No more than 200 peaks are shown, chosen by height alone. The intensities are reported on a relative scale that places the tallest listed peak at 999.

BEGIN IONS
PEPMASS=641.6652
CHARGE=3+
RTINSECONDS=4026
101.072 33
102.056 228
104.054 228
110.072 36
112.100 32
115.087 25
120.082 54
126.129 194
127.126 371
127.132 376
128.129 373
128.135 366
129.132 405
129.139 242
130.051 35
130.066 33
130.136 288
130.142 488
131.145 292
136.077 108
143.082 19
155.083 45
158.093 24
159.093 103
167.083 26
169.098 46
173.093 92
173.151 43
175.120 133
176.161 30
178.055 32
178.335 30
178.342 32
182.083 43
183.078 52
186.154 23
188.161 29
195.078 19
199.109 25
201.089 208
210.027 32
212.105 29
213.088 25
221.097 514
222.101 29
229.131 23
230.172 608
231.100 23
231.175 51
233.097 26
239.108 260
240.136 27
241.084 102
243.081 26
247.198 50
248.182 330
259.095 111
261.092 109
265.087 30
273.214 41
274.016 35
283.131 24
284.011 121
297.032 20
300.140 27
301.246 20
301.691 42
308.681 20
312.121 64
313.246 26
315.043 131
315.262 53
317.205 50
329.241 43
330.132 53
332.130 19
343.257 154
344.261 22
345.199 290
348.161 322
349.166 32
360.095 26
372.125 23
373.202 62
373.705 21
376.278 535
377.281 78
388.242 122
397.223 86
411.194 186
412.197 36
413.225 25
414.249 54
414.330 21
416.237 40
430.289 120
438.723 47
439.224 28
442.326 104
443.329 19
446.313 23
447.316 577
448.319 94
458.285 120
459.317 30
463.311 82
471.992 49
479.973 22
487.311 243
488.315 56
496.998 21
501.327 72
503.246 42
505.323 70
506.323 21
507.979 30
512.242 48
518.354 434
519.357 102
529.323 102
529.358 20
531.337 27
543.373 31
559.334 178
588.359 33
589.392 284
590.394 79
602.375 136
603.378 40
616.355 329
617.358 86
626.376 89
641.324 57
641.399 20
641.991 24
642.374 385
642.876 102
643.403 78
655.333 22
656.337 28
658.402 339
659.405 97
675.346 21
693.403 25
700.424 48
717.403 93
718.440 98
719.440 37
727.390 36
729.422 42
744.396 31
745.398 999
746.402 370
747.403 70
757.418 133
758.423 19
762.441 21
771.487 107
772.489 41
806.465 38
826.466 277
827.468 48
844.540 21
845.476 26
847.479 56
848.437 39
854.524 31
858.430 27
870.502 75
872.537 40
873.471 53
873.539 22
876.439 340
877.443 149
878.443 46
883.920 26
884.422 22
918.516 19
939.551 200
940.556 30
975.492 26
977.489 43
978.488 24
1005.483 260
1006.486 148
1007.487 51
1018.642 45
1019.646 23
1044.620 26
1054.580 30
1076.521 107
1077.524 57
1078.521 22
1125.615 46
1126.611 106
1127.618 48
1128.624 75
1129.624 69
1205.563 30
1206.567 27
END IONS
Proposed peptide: [TMT6plex]-SAVEEMEAEEAAAK[TMT6plex]
Confidence: very strong
Runners-up: n/a
PTMs: a TMT 6/10/11-plex tag on the N-terminus and a TMT 6/10/11-plex tag on K14
Formula: C75[13C]8H137N17[15N]2O30S
Intensity explained: 54%
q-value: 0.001
Neutral mass: 1921.974 Da
Order taken from the database: none
Fragment assignments:
y1 376.278
y2 447.316
y3 518.354
y4 589.392
y5 718.440
y6 847.479
y7 918.516
b1 317.205
b2 388.242
b3 487.311
b4 616.355
b5 745.398
b6 876.439
b7 1005.483
b8 1076.521
b9 1205.563
y2-NH3 430.289
y3-NH3 501.327
y5-H2O 700.424
b5-H2O 727.390
b6-H2O 858.430
a3 459.317
a4 588.359
a5 717.403
a7 977.489
int EAE-H2O 312.121
int EAE 330.132
int MEA 332.130
E immonium 102.056
M immonium 104.054
whole tag 230.172
reporter ion 126.129
reporter ion 127.126
reporter ion 127.132
reporter ion 128.129
reporter ion 128.135
reporter ion 129.132
reporter ion 129.139
reporter ion 130.136
reporter ion 130.142
reporter ion 131.145
whole tag isotope 231.175
y1 isotope 377.281
y2 isotope 448.319
b3 isotope 488.315
y3 isotope 519.357
y4 isotope 590.394
b4 isotope 617.358
y5 isotope 719.440
b5 isotope 746.402
b5 2nd isotope 747.403
b6 isotope 877.443
b6 2nd isotope 878.443
a7 isotope 978.488
b7 isotope 1006.486
b7 2nd isotope 1007.487
b8 isotope 1077.524
b8 2nd isotope 1078.521
b9 isotope 1206.567

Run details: The study's record names Homo sapiens and Rattus norvegicus. The peptides come from proteins digested with trypsin. For these measurements the instrument was Orbitrap Fusion Lumos and fragmentation was done by HCD.